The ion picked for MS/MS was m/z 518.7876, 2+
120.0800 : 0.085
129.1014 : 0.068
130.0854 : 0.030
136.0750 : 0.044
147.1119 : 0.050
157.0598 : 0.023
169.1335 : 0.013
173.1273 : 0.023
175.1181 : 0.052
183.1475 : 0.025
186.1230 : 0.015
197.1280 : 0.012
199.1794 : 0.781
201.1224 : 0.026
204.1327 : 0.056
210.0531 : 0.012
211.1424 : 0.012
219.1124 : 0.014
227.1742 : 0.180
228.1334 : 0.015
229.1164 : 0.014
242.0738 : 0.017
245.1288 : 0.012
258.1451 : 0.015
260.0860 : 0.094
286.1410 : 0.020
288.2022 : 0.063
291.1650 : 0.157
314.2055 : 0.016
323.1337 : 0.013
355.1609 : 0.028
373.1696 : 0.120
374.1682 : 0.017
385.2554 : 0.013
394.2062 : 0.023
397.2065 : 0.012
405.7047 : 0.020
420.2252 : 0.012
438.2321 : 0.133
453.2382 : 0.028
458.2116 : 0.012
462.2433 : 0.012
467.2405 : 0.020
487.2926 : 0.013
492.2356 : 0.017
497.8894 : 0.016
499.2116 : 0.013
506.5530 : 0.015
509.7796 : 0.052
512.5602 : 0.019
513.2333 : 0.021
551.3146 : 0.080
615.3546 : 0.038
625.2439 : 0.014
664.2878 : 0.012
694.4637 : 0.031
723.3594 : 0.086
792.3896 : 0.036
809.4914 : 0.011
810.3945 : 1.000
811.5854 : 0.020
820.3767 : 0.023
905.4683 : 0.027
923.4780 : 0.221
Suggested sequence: LLSD(+57.02)LFSGK [90%]
Mods: carbamidomethylation on D4
Monoisotopic mass: 1035.5601 Da
Error: +0.6 ppm
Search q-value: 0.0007
From protein: Heat shock protein hsp-1 (hsp-1, P09446)
Precursor neutral mass: 1035.561 Da
Residues whose order the peaks leave open: none
Ions assigned: Imm-F = 120.08 | y1-18 = 129.10 | y1-17 = 130.09 | y1 = 147.11 | LS-28 internal = 173.13 | y2-18 = 186.12 | a2 = 199.18 | LS internal = 201.12 | y2 = 204.13 | b2 = 227.17 | SD(+57.02)-18 internal = 242.07 | SD(+57.02) internal = 260.09 | y3 = 291.17 | b3 = 314.21 | LSD(+57.02)-18 internal = 355.16 | LSD(+57.02) internal = 373.17 | y7^2+ = 405.70 | y4-18 = 420.23 | y4 = 438.23 | y8-18^2+ = 453.24 | y8^2+ = 462.24 | p-18^2+ = 509.78 | y5 = 551.31 | y6 = 723.36 | y7-18 = 792.39 | y7 = 810.39 | y8-18 = 905.47 | y8 = 923.48

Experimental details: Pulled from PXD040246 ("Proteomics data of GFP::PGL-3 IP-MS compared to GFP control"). This sample is of Caenorhabditis elegans origin. Sample details: material: embryos; treatment: heat stress (26 °C); extract: GFP-Trap immunoprecipitation. Proteolysis: trypsin. Fragmentation was carried out by HCD, with Orbitrap Exploris 480 as the instrument.